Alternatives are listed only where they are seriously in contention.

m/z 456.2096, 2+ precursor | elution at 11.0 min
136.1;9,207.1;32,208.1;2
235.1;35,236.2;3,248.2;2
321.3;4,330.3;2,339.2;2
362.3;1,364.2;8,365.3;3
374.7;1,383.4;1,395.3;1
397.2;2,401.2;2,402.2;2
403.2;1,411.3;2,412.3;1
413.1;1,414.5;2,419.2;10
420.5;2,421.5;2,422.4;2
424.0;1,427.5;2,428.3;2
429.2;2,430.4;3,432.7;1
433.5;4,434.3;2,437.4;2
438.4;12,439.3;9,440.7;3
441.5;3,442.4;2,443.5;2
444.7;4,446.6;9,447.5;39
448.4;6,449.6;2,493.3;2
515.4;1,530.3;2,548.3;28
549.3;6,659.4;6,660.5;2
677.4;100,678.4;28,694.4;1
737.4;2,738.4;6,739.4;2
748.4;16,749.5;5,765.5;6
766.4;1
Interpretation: YAEEGNTK - 0.99
PTMs: none
Chemical formula: C38H58N10O16
Error: +1.6 ppm
Bonds covered: 5 of 7
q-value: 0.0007
Residues whose order the peaks leave open: G5-T7
Fragment assignments:
  677.4 y(6)
  447.5 parent-H2O²⁺
  235.1 b(2)
  207.1 a(2)
  548.3 y(5)
  678.4 y(6) iso1
  748.4 y(7)
  419.2 y(4)
  364.2 b(3)
  549.3 y(5) iso1
  765.5 b(7)
  659.4 y(6)-H2O
  749.5 y(7) iso1
  365.3 b(3) iso1
  401.2 y(4)-H2O
  530.3 y(5)-H2O
  737.4 a(7)
  660.5 y(6)-H2O iso1
  766.4 b(7) iso1

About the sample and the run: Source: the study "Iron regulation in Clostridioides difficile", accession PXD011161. Sample source (organism): Clostridioides difficile 050-P50-2011. Sample details: material: cells (cytoplasmic proteome); genotype: wild type; treatment: high iron; dose: 15 µM iron; time: exponential growth phase; medium: Clostridium difficile minimal medium (CDMM). The enzyme used for digestion was trypsin. The peptide ions were fragmented by CID; the mass spectrometer was LTQ Orbitrap Elite. Low-resolution MS/MS; allow 0.5 m/z on fragment masses.